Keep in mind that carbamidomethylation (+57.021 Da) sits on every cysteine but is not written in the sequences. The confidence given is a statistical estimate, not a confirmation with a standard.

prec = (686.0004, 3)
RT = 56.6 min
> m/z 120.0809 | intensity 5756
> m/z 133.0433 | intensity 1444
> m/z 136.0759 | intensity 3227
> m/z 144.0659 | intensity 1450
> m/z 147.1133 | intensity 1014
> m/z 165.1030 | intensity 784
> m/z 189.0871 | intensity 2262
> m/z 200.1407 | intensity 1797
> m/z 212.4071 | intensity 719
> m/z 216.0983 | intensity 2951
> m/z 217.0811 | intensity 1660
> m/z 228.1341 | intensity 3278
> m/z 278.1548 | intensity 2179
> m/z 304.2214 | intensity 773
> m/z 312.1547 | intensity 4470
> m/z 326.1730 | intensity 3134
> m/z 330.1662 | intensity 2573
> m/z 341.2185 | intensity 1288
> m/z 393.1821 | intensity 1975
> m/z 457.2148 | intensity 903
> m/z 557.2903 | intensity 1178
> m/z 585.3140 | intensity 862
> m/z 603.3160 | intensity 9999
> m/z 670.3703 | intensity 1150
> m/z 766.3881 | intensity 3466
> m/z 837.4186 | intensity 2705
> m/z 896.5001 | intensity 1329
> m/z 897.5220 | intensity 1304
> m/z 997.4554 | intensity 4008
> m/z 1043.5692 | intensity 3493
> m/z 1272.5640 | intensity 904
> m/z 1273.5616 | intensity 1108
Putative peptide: DTILNINFQCAYPLDMK, 99%
Chemical formula: C91H142N22O28S2; Calculated mass: 2054.9805 Da; Matched intensity: 83%; Backbone bonds with an ion: 12 of 16; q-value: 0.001; Precursor neutral mass: 2054.979 Da; Order not shown by the fragments: D1-T2, L4-N5, F8-Q9, P13-L14
Peaks accounted for:
ion	m/z
y(1)	147.1133
y(2)	278.1548
y(3)	393.1821
y(5)	603.3160
y(6)	766.3881
y(7)	837.4186
y(8)	997.4554
y(10)	1272.5640
b(2)	217.0811
b(3)	330.1662
b(5)	557.2903
b(6)	670.3703
y(5)-H2O	585.3140
b(3)-H2O	312.1547
a(2)	189.0871
LN-CO internal	200.1407
LN internal	228.1341
PLD internal	326.1730
ILN internal	341.2185
PLDM internal	457.2148
imm. F	120.0809
imm. C(cam)	133.0433
imm. Y	136.0759
y(10) 13C	1273.5616

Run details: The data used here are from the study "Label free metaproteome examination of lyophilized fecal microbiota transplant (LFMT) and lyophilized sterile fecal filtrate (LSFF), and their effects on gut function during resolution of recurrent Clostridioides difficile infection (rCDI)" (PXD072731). The material is from Homo sapiens. Proteins were cut into peptides with trypsin. Instrument: Orbitrap Exploris 480 (fragmentation by HCD).